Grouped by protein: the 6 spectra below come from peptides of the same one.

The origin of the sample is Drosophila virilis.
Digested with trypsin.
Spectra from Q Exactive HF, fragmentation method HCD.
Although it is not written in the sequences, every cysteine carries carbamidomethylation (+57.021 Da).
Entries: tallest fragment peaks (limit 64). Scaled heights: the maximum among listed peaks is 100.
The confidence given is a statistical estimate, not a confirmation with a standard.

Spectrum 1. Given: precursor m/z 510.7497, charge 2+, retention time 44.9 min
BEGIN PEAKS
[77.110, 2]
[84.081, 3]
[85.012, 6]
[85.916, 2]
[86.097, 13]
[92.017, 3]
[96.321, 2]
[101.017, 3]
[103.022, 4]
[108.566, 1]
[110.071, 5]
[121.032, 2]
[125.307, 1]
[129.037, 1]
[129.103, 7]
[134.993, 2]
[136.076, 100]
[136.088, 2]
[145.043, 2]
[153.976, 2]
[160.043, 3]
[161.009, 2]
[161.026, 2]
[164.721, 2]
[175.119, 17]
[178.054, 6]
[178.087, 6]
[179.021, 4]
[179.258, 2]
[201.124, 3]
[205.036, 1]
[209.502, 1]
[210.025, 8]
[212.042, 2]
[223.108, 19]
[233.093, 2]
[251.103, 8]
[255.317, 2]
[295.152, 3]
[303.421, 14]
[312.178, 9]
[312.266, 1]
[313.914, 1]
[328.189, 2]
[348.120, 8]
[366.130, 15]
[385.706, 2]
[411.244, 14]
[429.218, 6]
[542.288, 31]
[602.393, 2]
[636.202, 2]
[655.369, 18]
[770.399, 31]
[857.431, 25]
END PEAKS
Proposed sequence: YSDIMVHR
Estimated confidence: high
Annotated peaks:
- 86.097: immonium L/I
- 110.071: immonium H
- 136.076: immonium Y
- 175.119: y(1)
- 223.108: a(2)
- 233.093: b(2)-H2O
- 251.103: b(2)
- 295.152: y(2)-NH3
- 312.178: y(2)
- 328.189: y(5)++
- 348.120: b(3)-H2O
- 366.130: b(3)
- 385.706: y(6)++
- 411.244: y(3)
- 429.218: y(7)++
- 542.288: y(4)
- 655.369: y(5)
- 770.399: y(6)
- 857.431: y(7)

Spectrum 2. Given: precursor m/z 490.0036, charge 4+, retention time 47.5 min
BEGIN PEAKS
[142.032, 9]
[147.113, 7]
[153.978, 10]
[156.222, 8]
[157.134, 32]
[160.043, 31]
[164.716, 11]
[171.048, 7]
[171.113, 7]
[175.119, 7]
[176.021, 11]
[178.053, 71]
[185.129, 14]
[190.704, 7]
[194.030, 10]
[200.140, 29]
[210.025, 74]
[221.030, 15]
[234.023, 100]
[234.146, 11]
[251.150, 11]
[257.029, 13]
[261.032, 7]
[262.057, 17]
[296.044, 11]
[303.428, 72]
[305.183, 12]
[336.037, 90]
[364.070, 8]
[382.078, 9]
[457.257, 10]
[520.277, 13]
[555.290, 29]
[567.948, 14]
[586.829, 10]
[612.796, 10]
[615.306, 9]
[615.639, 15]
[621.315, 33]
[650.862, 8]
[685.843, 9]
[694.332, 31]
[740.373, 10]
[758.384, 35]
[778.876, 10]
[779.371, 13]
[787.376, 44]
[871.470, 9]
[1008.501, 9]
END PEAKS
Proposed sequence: LAAKWYDTHLHTSQASK
Estimated confidence: high
Annotated peaks:
- 147.113: y(1)
- 157.134: a(2)
- 185.129: b(2)
- 234.146: y(2)
- 305.183: y(3)
- 457.257: internal AAKW
- 520.277: y(5)
- 555.290: y(10)++
- 567.948: y(14)+++
- 612.796: y(11)++
- 615.306: y(16)+++
- 615.639: y(16)+++ isotope
- 621.315: y(6)
- 694.332: y(12)++
- 740.373: y(7)-H2O
- 758.384: y(7)
- 787.376: y(13)++
- 871.470: y(8)

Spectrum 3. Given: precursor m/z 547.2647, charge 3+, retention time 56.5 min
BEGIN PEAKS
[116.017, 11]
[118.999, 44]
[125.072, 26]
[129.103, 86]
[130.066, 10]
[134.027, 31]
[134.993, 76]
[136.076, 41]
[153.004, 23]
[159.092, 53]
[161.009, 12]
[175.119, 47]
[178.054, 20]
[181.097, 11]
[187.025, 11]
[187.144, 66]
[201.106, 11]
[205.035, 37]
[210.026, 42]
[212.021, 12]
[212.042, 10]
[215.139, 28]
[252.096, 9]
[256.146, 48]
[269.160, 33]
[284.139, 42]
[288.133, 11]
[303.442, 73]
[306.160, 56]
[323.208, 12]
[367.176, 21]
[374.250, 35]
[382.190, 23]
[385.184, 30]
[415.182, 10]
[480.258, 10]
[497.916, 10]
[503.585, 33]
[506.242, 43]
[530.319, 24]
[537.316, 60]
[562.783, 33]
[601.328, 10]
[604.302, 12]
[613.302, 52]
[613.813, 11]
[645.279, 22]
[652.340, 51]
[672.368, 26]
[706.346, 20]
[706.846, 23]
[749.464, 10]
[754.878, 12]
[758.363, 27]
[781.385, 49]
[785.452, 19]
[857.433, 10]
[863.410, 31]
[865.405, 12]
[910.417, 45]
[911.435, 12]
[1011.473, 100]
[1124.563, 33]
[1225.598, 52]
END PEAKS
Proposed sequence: MPWTITEEDYAKR
Estimated confidence: high
Annotated peaks:
- 136.076: immonium Y
- 159.092: immonium W
- 175.119: y(1)
- 187.144: internal TI-CO
- 201.106: a(2)
- 215.139: internal TI
- 256.146: internal PW-CO
- 269.160: y(4)++
- 284.139: internal PW
- 288.133: internal WT
- 367.176: internal PWT-H2O
- 374.250: y(3)
- 382.190: y(6)-H2O++
- 385.184: internal PWT
- 415.182: b(3)
- 503.585: y(12)+++
- 506.242: y(8)++
- 537.316: y(4)
- 562.783: y(9)++
- 604.302: y(10)-H2O++
- 613.302: y(10)++
- 652.340: y(5)
- 706.346: y(11)++
- 706.846: y(11)++ isotope
- 754.878: y(12)++
- 781.385: y(6)
- 910.417: y(7)
- 1011.473: y(8)
- 1124.563: y(9)
- 1225.598: y(10)

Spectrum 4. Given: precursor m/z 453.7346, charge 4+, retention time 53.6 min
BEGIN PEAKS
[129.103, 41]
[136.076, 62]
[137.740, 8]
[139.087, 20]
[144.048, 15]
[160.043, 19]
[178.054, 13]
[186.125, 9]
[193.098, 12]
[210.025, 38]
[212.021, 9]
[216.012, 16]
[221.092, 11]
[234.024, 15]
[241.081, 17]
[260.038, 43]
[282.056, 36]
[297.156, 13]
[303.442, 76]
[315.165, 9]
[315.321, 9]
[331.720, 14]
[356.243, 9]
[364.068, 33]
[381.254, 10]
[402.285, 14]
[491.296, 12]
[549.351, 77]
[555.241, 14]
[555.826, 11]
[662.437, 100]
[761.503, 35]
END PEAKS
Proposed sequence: GKEEEEEGYVLFVRK
Estimated confidence: high
Annotated peaks:
- 129.103: y(1)-H2O
- 136.076: immonium Y
- 186.125: b(2)
- 193.098: internal GY-CO
- 221.092: internal GY
- 297.156: b(3)-H2O
- 315.165: b(3)
- 331.720: y(5)++
- 381.254: y(6)++
- 402.285: y(3)
- 491.296: y(8)++
- 549.351: y(4)
- 555.241: b(5)-H2O
- 555.826: y(9)++
- 662.437: y(5)
- 761.503: y(6)

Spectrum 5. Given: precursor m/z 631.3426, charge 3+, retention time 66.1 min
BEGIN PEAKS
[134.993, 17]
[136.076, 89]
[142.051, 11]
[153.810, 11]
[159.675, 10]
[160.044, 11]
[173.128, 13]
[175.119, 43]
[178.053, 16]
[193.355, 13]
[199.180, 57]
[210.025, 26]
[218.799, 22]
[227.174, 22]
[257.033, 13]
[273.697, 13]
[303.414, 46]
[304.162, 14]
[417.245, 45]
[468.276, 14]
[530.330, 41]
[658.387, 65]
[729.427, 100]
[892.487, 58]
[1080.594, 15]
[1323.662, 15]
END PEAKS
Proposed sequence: LLAASIGADSTYAQLLER
Estimated confidence: high
Annotated peaks:
- 136.076: immonium Y
- 175.119: y(1)
- 199.180: a(2)
- 227.174: b(2)
- 304.162: y(2)
- 417.245: y(3)
- 530.330: y(4)
- 658.387: y(5)
- 729.427: y(6)
- 892.487: y(7)
- 1323.662: y(12)

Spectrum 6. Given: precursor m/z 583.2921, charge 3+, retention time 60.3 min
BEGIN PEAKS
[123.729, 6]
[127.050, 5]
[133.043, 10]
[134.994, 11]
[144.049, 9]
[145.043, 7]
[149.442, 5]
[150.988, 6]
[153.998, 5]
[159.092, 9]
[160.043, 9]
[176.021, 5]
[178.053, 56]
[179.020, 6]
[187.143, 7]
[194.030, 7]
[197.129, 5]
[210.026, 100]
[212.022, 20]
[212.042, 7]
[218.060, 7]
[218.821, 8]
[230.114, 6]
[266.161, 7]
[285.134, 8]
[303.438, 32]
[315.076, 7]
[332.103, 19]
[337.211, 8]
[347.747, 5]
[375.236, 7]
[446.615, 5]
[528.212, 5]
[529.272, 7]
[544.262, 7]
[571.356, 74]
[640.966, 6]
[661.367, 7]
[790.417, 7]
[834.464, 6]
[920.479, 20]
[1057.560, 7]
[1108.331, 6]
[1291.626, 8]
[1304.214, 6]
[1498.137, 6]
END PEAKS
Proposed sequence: CGNVIFHSFDPVTVR
Estimated confidence: high
Annotated peaks:
- 133.043: a(1)
- 218.060: b(2)
- 315.076: b(3)-NH3
- 332.103: b(3)
- 375.236: y(3)
- 529.272: y(9)++
- 544.262: b(5)
- 571.356: y(5)
- 920.479: y(8)
- 1057.560: y(9)

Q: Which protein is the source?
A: Exosome complex exonuclease RRP44 (Dvir\GJ23805, B4LXN5).

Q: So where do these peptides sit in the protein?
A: LAAKWYDTHLHTSQASK (149-165), MPWTITEEDYAKR (461-473), YSDIMVHR (790-797), LLAASIGADSTYAQLLER (798-815), GKEEEEEGYVLFVRK (850-864), CGNVIFHSFDPVTVR (912-926).

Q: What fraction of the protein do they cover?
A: 86 of 979 residues; coverage 9%.